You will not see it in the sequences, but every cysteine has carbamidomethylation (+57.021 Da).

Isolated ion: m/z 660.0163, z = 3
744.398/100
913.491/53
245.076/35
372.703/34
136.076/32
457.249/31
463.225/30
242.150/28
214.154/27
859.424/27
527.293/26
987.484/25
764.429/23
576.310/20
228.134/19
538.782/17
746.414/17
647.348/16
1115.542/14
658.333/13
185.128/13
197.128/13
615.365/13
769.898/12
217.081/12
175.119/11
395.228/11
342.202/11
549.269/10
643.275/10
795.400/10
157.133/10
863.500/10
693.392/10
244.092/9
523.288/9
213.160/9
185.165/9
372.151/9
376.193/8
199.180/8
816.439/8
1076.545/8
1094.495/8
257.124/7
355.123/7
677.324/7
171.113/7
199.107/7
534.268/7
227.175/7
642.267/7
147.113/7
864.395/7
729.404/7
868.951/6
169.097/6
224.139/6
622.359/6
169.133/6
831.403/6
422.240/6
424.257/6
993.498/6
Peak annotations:
internal AL-CO	157.133
internal PA	169.097
internal PV-CO	169.133
internal AV	171.113
y1	175.119
internal AL	185.128
internal PV	197.128
internal PT	199.107
a2	214.154
b2-H2O	224.139
internal VQ	228.134
b2	242.150
internal QD	244.092
internal QQ	257.124
internal QQD	372.151
y7++	372.703
y3	376.193
internal PTPV	395.228
b4-H2O	422.240
internal PVGAV	424.257
y4	463.225
internal PTPVGA	523.288
y10-H2O++	549.269
y5	576.310
y6	647.348
b7	693.392
y7	744.398
b8-H2O	746.414
b8	764.429
y15++	769.898
y8	859.424
b9	863.500
y17++	868.951
y9	987.484
y10	1115.542
ID: QLPTPVGAVQQDPALSSNR
ID confidence: 0.99
Modified residues: none
Chemical formula: C84H140N26O29
Mass error: -0.4 ppm
Intensity explained: 60%
Bonds covered: 13 of 18
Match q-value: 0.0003
Protein's organism: Homo sapiens
Observed mass: 1977.027 Da
Likely co-fragmented peptide: DEYPSNPMVLR (2+, m/z 660.82): b2 245.076, y5 615.365, y6 729.404, y7 816.439, y8 913.491

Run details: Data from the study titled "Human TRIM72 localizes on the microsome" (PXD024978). The sample was sourced from Homo sapiens. Sample conditions: strain: HEK293T; material: TRIM72-bound microvesicle fraction (size exclusion chromatography); genotype: overexpression of 2xStrep-tagged human TRIM72; time: 48 h after transfection; extract: streptactin affinity purification and size exclusion fraction, FASP digest. Enzyme: trypsin. The mass spectrometer used was Q Exactive, with HCD as the fragmentation method.